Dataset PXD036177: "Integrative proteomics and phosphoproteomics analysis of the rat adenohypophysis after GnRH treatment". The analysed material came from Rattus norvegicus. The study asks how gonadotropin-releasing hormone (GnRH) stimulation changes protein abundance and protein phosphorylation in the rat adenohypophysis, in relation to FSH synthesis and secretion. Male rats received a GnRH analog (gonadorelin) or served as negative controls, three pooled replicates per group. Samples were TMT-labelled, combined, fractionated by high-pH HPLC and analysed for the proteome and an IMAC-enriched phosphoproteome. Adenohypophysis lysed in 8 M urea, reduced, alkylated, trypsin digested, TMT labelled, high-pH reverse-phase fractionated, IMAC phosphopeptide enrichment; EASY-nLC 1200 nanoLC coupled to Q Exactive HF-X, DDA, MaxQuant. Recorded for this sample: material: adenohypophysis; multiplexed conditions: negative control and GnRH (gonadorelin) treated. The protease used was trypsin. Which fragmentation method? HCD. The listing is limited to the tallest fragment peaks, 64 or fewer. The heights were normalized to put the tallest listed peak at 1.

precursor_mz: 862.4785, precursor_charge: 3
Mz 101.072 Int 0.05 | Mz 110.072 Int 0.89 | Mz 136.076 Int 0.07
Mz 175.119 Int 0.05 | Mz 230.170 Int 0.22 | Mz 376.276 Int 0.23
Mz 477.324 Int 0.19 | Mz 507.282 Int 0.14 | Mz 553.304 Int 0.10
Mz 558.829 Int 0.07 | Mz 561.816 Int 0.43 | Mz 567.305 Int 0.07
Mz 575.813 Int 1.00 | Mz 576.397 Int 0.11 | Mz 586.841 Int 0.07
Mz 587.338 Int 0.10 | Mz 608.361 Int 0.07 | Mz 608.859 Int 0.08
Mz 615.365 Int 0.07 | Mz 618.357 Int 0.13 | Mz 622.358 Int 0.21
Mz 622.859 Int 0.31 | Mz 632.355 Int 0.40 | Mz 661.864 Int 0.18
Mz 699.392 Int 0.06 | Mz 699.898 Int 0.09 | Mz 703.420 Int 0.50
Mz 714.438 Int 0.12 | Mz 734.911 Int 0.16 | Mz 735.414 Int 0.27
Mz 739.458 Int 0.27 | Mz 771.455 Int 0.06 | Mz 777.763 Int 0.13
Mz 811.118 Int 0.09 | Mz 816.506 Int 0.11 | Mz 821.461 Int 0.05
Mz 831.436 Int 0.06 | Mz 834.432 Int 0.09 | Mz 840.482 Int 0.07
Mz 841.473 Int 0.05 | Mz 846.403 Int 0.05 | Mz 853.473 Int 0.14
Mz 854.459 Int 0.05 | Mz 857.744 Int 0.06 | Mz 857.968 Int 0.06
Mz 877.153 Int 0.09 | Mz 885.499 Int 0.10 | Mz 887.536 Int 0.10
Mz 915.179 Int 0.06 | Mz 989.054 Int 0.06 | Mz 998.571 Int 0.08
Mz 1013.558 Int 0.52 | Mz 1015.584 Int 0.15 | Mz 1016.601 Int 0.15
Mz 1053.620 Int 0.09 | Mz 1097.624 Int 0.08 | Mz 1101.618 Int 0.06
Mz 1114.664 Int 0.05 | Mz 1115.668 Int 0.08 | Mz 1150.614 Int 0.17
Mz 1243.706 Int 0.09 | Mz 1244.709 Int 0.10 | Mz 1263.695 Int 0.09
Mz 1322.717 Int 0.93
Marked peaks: Imm-Q = 101.072, Imm-H = 110.072, Imm-Y = 136.076, tag ion = 230.170, y1 = 376.276, y2 = 477.324, b10-NH3++ = 567.305, b10++ = 575.813, y3 = 576.397, b5 = 615.365, b11++ = 632.355, y10++ = 661.864, b6 = 714.438, y4 = 739.458, b7 = 771.455, b8 = 885.499, b9 = 1013.558, y7 = 1053.620, b10 = 1150.614, b11 = 1263.695, y10 = 1322.717
Peptide matches:
- (+229.16)-SIAGGVGNQHIPGDNSIYVTK(+229.16) | 99%
Mods: a TMT 6/10/11-plex tag on the N-terminus and a TMT 6/10/11-plex tag on K21
Molecular formula: C108[13C]8H187N29[15N]2O35
Calculated mass: 2584.4015 Da
Share of listed intensity explained: 54%
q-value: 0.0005
Order not fixed by the main ion series: S1-G5, P12-D14, N15-I17